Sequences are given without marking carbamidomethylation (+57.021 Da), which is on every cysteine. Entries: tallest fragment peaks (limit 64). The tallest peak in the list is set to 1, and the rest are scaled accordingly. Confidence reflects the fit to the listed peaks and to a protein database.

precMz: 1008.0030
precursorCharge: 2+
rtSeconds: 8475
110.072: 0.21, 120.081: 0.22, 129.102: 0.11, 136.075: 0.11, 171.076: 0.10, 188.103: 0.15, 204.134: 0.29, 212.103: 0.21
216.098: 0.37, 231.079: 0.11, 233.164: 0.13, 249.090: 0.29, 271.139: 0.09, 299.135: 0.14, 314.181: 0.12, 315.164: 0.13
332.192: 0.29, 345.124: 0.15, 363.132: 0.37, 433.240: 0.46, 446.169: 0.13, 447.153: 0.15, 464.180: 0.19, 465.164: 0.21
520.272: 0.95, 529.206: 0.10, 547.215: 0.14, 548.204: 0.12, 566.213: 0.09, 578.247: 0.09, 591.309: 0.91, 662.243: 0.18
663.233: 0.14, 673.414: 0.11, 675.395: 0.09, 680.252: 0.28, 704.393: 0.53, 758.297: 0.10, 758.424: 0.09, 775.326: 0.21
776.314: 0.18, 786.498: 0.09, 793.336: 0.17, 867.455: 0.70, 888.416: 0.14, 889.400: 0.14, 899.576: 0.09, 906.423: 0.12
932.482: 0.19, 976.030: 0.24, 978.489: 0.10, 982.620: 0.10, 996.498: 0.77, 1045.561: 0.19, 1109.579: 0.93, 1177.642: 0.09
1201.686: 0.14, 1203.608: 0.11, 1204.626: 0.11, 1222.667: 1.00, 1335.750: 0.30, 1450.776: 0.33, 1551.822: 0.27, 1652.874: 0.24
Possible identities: {"NTM[+15.9949]TTDILLEYLASTQGK": "almost certain"}
Mods: oxidation on M3; Precursor mass error: -0.7 ppm; Taxon: Aedes aegypti; Residues whose order the peaks leave open: N1-T2, G17-K18
Fragment matches: 204.134 is y2, 332.192 is y3, 433.240 is y4, 520.272 is y5, 591.309 is y6, 704.393 is y7, 867.455 is y8, 996.498 is y9, 1109.579 is y10, 1222.667 is y11, 1335.750 is y12, 1450.776 is y13, 1551.822 is y14, 1652.874 is y15, 216.098 is b2, 363.132 is b3, 464.180 is b4, 680.252 is b6, 793.336 is b7, 906.423 is b8, 129.102 is y1-H2O, 314.181 is y3-H2O, 315.164 is y3-NH3, 978.489 is y9-H2O, 299.135 is b3-CH4SO, 345.124 is b3-H2O, 446.169 is b4-H2O, 447.153 is b4-NH3, 547.215 is b5-H2O, 548.204 is b5-NH3, 662.243 is b6-H2O, 663.233 is b6-NH3, 775.326 is b7-H2O, 776.314 is b7-NH3, 888.416 is b8-H2O, 889.400 is b8-NH3, 188.103 is a2, 231.079 is internal TM[+15.9949]-H2O, 249.090 is internal TM[+15.9949], 465.164 is internal M[+15.9949]TTD, 136.075 is Y immonium

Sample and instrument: The material is from Aedes aegypti aegypti. The proteins underwent trypsin digestion. Instrument for these spectra: Q Exactive Plus.